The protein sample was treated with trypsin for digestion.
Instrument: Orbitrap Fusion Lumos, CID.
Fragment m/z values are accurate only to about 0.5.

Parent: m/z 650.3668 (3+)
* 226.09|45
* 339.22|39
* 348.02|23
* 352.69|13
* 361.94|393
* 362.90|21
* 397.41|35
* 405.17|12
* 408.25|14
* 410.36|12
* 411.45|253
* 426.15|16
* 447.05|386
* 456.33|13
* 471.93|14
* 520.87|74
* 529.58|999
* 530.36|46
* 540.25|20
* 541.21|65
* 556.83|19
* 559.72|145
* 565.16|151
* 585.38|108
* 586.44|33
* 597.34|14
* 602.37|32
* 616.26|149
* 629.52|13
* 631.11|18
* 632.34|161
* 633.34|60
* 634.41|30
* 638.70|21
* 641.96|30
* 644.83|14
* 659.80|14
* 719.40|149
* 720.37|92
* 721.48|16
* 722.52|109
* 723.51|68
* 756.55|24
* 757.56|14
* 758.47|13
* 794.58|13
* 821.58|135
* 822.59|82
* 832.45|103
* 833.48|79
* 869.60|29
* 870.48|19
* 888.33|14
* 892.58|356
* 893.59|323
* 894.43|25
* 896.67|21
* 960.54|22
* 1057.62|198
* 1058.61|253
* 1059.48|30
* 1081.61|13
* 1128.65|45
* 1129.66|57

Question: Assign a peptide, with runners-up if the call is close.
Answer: [TMT6plex]-LLEHVAPQLSPSC[Carbamidomethyl]LR [0.99]

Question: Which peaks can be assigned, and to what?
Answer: 529.58 is y9(2+) | 361.94 is b4(2+) | 447.05 is b6(2+) | 892.58 is b6 | 411.45 is b5(2+) | 1057.62 is y9 | 632.34 is y5 | 565.16 is y10(2+) | 616.26 is b9(2+) | 719.40 is y6 | 559.72 is b8(2+) | 821.58 is b5 | 722.52 is b4 | 585.38 is b3 | 832.45 is y7 | 822.59 is b5 M+1 | 633.34 is y5 M+1 | 1128.65 is y10 | 586.44 is b3 M+1 | 960.54 is y8